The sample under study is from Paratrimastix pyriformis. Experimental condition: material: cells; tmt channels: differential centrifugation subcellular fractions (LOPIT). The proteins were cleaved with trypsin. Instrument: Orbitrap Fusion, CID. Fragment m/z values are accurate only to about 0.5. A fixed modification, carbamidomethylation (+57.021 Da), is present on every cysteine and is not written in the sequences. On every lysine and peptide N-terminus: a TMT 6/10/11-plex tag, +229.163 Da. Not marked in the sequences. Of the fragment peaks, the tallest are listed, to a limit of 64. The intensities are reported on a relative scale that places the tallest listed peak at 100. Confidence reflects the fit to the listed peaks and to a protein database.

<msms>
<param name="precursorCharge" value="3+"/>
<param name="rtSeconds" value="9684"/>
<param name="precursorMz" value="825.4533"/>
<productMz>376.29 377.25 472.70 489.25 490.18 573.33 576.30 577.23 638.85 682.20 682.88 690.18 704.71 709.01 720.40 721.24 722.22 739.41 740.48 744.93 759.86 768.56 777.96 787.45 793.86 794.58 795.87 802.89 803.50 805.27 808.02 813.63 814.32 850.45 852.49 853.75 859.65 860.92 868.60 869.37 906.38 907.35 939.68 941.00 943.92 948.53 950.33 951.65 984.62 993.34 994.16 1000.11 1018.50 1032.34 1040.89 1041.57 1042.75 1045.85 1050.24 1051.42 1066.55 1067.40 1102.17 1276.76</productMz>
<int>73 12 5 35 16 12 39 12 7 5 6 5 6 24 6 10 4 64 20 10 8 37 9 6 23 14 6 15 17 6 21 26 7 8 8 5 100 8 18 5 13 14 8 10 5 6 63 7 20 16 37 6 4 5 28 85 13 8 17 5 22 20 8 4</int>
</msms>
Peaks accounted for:
y1 +K: 376.29
y2 +I: 489.25
y3 +S: 576.30
y4 +Y: 739.41
y5 +L: 852.49
y6 +S: 939.68
y14^2: 951.65
b3 +ETL: 573.33
b4 +F: 720.40
b5 +W: 906.38
b6 +C: 1066.55
b8 +PL: 1276.76
b8^2: 638.85
b11^2 +SAT: 768.56
b13^2 +SL: 868.60
b14^2 +Y: 950.33
b15^2 +S: 993.34
b10-H2O^2: 709.01
b12-H2O^2: 802.89
b13-H2O^2: 859.65
b14-H2O^2: 941.00
b15-H2O^2: 984.62
y1 M+1: 377.25
y3 M+1: 577.23
y4 M+1: 740.48
Putative IDs:
1. ETLFWCPLSATSLYSIK (0.99)
Modified residues: only the fixed ones
Cleavages seen: 11 of 16
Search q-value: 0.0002
Measured neutral mass: 2473.338 Da